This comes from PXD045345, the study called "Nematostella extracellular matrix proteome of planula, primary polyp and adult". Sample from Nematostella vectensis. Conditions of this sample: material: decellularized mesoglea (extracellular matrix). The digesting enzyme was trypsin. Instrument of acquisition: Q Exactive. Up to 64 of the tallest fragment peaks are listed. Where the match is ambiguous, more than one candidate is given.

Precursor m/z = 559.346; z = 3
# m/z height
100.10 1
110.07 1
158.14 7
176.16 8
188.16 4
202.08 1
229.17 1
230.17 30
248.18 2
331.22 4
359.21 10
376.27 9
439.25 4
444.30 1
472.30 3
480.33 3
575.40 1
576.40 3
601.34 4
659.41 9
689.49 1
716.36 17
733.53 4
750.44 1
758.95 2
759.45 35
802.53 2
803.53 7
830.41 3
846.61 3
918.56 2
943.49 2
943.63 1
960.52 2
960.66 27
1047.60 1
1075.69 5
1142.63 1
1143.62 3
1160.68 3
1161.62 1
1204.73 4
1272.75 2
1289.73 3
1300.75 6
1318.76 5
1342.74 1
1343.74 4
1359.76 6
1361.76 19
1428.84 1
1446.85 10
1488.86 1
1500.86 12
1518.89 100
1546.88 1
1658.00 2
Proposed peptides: {"(+229.16)-ELEDNLK(+229.16)K(+229.16)": "secure"}
Chemical formula: C66[13C]12H133N14[15N]3O22 | Matched intensity: 36% | Backbone bonds with an ion: 7 of 7 | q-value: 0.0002 | From protein: FERM domain-containing protein (NEMVEDRAFT_v1g247943, A7SXF9) | Residues: 450-457 | Taxon: Nematostella vectensis | Stretches of unproven order: none
Marked peaks: 230.17 cleaved tag; 331.22 a_1; 359.21 b_1; 376.27 y_1; 444.30 a_2; 472.30 b_2; 601.34 b_3; 659.41 y_7++; 716.36 b_4; 733.53 y_2; 830.41 b_5; 846.61 y_3; 943.49 b_6; 943.63 y_4-NH3; 960.66 y_4; 1075.69 y_5; 1204.73 y_6; 1272.75 a_7; 1300.75 b_7